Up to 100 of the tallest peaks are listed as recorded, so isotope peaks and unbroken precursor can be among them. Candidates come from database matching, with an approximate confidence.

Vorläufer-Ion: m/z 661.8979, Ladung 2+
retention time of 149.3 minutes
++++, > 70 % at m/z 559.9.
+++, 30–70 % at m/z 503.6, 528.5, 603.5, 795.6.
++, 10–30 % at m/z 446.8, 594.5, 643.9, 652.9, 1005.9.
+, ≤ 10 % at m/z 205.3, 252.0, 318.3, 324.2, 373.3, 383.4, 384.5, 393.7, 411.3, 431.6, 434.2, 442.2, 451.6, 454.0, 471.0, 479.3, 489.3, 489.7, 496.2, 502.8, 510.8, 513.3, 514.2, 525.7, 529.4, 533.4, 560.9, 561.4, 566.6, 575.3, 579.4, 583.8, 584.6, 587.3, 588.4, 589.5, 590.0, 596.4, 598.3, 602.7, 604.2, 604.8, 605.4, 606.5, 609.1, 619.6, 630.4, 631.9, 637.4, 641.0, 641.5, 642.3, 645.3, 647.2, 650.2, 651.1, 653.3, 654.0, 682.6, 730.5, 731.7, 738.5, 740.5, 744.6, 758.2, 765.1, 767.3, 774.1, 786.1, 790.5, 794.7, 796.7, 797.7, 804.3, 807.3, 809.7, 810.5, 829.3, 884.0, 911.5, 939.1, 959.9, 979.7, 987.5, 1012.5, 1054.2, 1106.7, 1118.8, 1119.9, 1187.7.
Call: (+304.21)-TEFLPLLSV
Assignment confidence: high
Mods: a TMTpro tag on the N-terminus
Elemental formula: C57[13C]7H104N10[15N]2O17
Precursor mass error: -0.4 ppm
Bonds covered: 4 of 8
Peptide ends: one end was not made by the enzyme
Order taken from the database: T1-F3, P5-L6, S8-V9
Annotated peaks: b4 (795.6), y5 (528.5), b6 (1005.9), prec-H2O(2+) (652.9), b7 (1118.8), y3 (318.3), y6 (641.5), b4 isotope (796.7), b7 isotope (1119.9), y5 isotope (529.4)

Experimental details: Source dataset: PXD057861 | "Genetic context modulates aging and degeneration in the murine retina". The sample under study is from Mus musculus. Proteolytic enzyme: trypsin. Fragment spectra were generated by CID and measured on Orbitrap Eclipse. Expect fragment mass errors of up to 0.5 m/z.